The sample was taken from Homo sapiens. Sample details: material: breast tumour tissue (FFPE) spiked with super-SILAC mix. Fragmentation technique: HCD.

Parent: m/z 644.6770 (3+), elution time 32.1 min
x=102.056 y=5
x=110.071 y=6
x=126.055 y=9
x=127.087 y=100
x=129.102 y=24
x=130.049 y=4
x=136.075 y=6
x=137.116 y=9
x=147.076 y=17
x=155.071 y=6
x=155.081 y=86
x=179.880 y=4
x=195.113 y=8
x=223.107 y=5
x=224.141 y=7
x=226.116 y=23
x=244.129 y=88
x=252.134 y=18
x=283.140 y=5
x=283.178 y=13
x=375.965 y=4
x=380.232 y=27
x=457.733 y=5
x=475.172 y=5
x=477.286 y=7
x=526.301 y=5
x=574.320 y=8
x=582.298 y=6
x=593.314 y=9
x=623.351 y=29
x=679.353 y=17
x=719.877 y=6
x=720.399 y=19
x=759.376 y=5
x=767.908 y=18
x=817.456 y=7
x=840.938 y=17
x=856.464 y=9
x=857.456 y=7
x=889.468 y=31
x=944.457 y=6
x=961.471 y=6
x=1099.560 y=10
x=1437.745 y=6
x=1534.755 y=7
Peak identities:
526.30	y5
623.35	y6
720.40	y7
840.94	y17(2+)
889.47	y18(2+)
593.31	y18(3+)
155.08	b2
252.13	b3
856.46	b9
129.10	y1-H2O
127.09	a2
224.14	a3
195.11	internal PP
226.12	internal QP
283.14	internal PGQ
582.30	internal PKNGGQ
Likeliest peptide: GPPPPGQPKNGGQPPPGQPK - high, 90%
Mods: none
Theoretical neutral mass: 1931.0013 Da
Precursor error: +4.0 ppm
Bonds covered: 6 of 19
Observed mass: 1931.009 Da
Order not fixed by the main ion series: G1-P2, P4-K9, N10-Q13, P16-K20